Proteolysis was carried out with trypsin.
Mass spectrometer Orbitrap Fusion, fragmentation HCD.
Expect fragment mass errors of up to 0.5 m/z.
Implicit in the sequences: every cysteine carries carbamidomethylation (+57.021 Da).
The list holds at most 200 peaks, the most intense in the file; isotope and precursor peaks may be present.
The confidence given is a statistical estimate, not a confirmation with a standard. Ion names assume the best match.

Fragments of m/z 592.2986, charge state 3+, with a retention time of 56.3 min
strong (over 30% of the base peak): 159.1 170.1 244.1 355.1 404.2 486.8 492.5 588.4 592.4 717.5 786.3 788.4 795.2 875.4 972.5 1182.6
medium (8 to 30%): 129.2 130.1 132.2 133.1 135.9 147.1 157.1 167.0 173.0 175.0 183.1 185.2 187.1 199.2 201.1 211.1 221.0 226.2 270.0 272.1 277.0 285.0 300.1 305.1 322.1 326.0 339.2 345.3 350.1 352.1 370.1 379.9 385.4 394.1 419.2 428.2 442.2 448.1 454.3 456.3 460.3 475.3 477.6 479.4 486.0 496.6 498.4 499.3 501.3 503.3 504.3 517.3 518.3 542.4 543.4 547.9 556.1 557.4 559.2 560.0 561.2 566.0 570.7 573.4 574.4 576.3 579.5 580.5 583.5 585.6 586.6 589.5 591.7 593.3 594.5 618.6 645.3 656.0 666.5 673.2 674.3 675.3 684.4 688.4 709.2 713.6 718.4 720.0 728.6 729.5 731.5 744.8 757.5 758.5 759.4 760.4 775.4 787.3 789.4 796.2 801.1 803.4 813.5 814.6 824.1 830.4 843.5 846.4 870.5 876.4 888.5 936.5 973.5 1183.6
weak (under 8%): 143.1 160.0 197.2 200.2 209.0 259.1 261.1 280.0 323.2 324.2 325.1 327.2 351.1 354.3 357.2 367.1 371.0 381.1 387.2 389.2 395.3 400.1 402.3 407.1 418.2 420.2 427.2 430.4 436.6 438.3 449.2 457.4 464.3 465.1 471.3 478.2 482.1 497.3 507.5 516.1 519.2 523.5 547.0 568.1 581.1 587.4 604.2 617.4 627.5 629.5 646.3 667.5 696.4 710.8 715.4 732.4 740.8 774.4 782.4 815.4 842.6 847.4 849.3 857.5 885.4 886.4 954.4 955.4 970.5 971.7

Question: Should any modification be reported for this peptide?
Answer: None.

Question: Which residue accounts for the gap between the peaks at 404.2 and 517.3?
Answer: The two peaks differ by 113.1; this matches leucine or isoleucine (L/I), residue mass 113.1.

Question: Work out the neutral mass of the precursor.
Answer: First m/z − 1.00728, then × 3: 1773.874 Da.

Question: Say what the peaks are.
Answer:
Imm-W 159.1
y2 244.1
y9 972.5
y9^2 486.8
y5 588.4
y8 875.4
y14^2 795.2
y3 404.2
y11 1182.6
y7 788.4
y6 717.5
a2 322.1
y13^2 713.6
y4 517.3
y8 13C 876.4
y2-18 226.2
prec-18^3 586.6
y9 13C 973.5
y12^2 656.0
y1 147.1
y7 13C 789.4
b6 803.4
y11 13C 1183.6
y10^2 543.4
y5 13C 589.5
y6 13C 718.4
b2 350.1
y4 13C 518.3
y8^2 438.3

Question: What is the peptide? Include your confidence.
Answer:
1) WYDKPLPSAEALCPK (0.99)

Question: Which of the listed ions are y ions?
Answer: y1, y2, y3, y4, y5, y6, y7, y8, y9, y10, y11, y12, y13 and y14.

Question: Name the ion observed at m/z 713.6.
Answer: m/z 713.6 = y13^2; the last 13 residues (DKPLPSAEALCPK), charge 2+.

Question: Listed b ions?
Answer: b2 and b6.